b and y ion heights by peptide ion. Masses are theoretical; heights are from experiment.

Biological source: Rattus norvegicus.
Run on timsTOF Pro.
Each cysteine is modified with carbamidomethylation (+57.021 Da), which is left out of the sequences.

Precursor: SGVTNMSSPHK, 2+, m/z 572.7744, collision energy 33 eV
BEGIN PEAKS
686.329 (100) = y6,
555.289 (61) = y5,
381.224 (58) = y3,
901.420 (56) = y8,
800.372 (54) = y7,
468.257 (42) = y4,
1000.488 (34) = y9,
244.129 (29) = b3,
284.172 (12) = y2,
590.260 (6) = b6
END PEAKS

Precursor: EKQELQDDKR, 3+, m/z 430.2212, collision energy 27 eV
BEGIN PEAKS
533.268 (100) = y4,
661.326 (97) = y5,
903.453 (55) = y7,
386.203 (51) = b3,
303.214 (49) = y2,
756.389 (42) = b6,
516.259 (41) = y8++,
774.410 (31) = y6
END PEAKS

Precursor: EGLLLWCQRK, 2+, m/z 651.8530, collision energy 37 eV
BEGIN PEAKS
187.071 (100) = b2,
413.239 (97) = b4,
890.466 (72) = y6,
777.382 (58) = y5,
591.303 (55) = y4,
1003.551 (51) = y7,
300.155 (42) = b3,
526.324 (26) = b5
END PEAKS

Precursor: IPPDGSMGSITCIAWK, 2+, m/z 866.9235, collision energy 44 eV
BEGIN PEAKS
1166.570 (100) = y10,
1522.703 (97) = y14,
677.344 (90) = y5,
1035.529 (87) = y9,
778.392 (74) = y6,
1216.534 (71) = b12,
1425.650 (61) = y13,
480.245 (57) = b5,
978.508 (33) = y8,
404.229 (17) = y3
END PEAKS

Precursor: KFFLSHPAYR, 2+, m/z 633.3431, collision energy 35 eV
BEGIN PEAKS
990.516 (100) = y8,
506.272 (77) = y4,
643.331 (60) = y5,
730.363 (46) = y6,
843.447 (36) = y7,
338.182 (34) = y2,
409.219 (34) = y3,
276.171 (31) = b2,
760.414 (30) = b6,
423.239 (25) = b3,
1137.584 (25) = y9,
536.323 (24) = b4,
1091.567 (21) = b9,
857.467 (20) = b7,
928.504 (17) = b8,
623.355 (15) = b5
END PEAKS

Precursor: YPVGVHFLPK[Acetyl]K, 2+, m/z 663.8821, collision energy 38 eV
BEGIN PEAKS
317.218 (100) = y2,
516.282 (80) = b5,
414.271 (71) = y3,
527.355 (70) = y4,
261.123 (53) = b2,
811.482 (49) = y6,
417.213 (40) = b4,
967.572 (38) = y8,
653.341 (35) = b6,
800.409 (33) = b7,
910.551 (28) = y7,
1010.546 (17) = b9,
674.424 (15) = y5,
913.493 (6) = b8,
1066.641 (6) = y9,
1163.693 (6) = y10
END PEAKS

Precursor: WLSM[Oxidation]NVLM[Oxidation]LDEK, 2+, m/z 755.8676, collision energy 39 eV
BEGIN PEAKS
747.349 (100) = b6,
387.203 (73) = b3,
651.302 (53) = y5,
863.454 (48) = y7,
1124.533 (47) = y9,
300.171 (42) = b2,
764.386 (42) = y6,
391.182 (36) = y3,
977.497 (36) = y8,
1211.565 (27) = y10,
1235.580 (17) = b10
END PEAKS

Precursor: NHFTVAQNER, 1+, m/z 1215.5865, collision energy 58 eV
BEGIN PEAKS
418.204 (100) = y3,
1101.544 (88) = y9,
617.300 (71) = y5,
670.331 (63) = b6,
798.389 (63) = b7,
716.369 (59) = y6,
399.178 (52) = b3,
599.294 (52) = b5,
1041.475 (38) = b9
END PEAKS